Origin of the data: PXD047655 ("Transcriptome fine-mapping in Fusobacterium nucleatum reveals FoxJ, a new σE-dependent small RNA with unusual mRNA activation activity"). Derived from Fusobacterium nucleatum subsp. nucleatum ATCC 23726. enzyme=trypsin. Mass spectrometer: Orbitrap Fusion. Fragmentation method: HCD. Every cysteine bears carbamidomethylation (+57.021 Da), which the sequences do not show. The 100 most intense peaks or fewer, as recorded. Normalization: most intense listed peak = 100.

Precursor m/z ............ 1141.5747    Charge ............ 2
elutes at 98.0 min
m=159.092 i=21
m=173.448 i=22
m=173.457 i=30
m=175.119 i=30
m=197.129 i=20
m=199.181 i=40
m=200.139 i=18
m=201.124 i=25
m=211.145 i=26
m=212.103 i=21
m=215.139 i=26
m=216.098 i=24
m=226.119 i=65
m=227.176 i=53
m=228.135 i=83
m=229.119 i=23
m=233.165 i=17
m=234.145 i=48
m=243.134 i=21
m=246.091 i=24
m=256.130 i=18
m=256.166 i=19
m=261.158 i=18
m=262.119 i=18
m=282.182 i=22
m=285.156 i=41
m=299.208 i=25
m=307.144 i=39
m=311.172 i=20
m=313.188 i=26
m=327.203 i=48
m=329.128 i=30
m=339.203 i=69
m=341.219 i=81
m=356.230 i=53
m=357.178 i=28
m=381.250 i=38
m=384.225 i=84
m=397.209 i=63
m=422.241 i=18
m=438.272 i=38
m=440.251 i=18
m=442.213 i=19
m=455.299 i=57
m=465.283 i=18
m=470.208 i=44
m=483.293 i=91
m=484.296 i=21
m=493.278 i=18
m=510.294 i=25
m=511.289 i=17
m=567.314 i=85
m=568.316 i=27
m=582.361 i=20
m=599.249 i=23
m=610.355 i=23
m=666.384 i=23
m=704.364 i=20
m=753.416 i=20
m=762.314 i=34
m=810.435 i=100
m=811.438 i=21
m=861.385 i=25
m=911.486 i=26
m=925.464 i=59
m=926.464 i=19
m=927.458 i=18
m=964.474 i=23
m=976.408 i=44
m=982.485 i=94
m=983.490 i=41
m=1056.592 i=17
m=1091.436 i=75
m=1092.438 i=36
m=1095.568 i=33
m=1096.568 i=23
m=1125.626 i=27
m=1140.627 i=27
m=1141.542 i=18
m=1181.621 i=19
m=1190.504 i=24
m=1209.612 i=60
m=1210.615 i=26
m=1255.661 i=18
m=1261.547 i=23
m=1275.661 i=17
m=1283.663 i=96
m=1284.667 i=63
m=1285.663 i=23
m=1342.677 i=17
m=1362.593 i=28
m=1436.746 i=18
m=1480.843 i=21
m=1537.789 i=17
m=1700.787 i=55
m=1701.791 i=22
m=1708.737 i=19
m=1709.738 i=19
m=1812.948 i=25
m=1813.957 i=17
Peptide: VVAGVGVPQLTAVN[+0.9840]DVYEYCK (confidence 99%)
Formula: C102H160N24O33S | Share of listed intensity explained: 33% | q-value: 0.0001 | From protein: Inosine-5'-monophosphate dehydrogenase (guaB, D5RBF8) | Organism: Fusobacterium nucleatum | Observed mass: 2281.135 Da | Order not fixed by the main ion series: V1-G4, V5-G6, P8-L10, C20-K21
Annotation: 228.135 is int VAG, 256.166 is int VGV, 285.156 is int AGVG, 299.208 is a(4), 307.144 is y(2), 313.188 is int GVGV, 327.203 is b(4), 339.203 is int PQL, 438.272 is int VPQL, 440.251 is int PQLT, 455.299 is a(6), 465.283 is b(6)-H2O, 470.208 is y(3), 483.293 is b(6), 484.296 is b(6) 13C, 511.289 is int PQLTA, 582.361 is b(7), 599.249 is y(4), 610.355 is int PQLTAV, 762.314 is y(5), 861.385 is y(6), 976.408 is y(7), 1091.436 is y(8), 1092.438 is y(8) 13C, 1190.504 is y(9), 1261.547 is y(10), 1362.593 is y(11), 1700.787 is y(14), 1701.791 is y(14) 13C, 1812.948 is b(18), 1813.957 is b(18) 13C